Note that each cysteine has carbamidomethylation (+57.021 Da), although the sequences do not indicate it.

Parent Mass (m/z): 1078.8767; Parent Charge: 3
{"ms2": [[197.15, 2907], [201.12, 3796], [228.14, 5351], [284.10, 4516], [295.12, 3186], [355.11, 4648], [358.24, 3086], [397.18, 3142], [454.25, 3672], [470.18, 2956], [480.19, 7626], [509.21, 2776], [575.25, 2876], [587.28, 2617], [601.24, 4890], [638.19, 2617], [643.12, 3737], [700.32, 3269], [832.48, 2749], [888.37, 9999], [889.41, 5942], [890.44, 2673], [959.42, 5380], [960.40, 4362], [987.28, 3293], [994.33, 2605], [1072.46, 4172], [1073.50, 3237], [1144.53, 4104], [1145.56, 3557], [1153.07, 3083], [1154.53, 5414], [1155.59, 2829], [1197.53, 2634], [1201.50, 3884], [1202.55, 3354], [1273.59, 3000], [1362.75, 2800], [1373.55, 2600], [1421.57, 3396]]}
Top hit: unassigned
Neutral mass: 3233.608 Da

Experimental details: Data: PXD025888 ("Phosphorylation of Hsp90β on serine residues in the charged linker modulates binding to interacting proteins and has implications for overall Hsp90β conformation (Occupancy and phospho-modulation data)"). The sample was taken from Homo sapiens. Spectra from Orbitrap Fusion. MS2 resolution: low (0.5 m/z tolerance).